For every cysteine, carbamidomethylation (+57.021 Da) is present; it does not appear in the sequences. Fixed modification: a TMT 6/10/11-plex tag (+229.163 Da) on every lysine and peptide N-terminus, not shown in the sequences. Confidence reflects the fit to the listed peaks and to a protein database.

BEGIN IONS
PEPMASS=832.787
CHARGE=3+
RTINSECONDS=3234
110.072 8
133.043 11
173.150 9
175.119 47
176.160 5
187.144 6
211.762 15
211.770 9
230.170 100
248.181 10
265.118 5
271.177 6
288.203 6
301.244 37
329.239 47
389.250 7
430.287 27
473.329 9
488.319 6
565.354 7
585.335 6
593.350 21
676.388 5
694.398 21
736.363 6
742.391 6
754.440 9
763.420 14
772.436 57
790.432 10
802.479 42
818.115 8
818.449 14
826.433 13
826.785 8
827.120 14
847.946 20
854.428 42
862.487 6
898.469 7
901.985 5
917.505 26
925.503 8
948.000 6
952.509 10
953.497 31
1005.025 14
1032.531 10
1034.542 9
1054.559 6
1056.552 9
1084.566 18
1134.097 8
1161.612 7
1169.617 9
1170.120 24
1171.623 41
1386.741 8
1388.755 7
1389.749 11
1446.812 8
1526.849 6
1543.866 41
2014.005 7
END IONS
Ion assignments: 175.119: y1, 288.203: y2, 389.250: y3, 488.319: y4, 802.479: y7, 917.505: y8, 1032.531: y9, 1446.812: y11, 1543.866: y12, 772.436: y12++, 901.985: y14++, 952.509: y15++, 1084.566: y17++, 329.239: b1, 430.287: b2, 593.350: b3, 694.398: b4, 854.428: b5, 953.497: b6, 790.432: b10++, 847.946: b11++, 898.469: b12++, 948.000: b13++, 1005.025: b14++, 1054.559: b15++, 271.177: y2-NH3, 585.335: y5-NH3, 1526.849: y12-NH3, 676.388: b4-H2O, 301.244: a1, 565.354: a3, 826.433: a5, 925.503: a6, 826.785: precursor-H2O+++, 827.120: precursor-NH3+++, 265.118: internal TY, 742.391: internal PGKDD, 133.043: imm C(cam), 230.170: intact tag
Best hit: VTYTCVPGKDDTVNVTIR - very strong, 99%
Mods: only the fixed ones | Theoretical neutral mass: 2495.3460 Da | Share of listed intensity explained: 74% | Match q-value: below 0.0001 | Order not shown by the fragments: G8-K9

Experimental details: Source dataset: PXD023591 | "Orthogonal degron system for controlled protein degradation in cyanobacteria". The analysed material came from Synechococcus elongatus PCC 7942 = FACHB-805. Sample conditions: strain: PCC 7942; method: TMT labelling, nanoLC-MS/MS Q Exactive HF-X, HCD DDA; mixed conditions: uninduced, 2 h induced, 4 h induced degron system (3 replicates each). Proteins were cut into peptides with trypsin.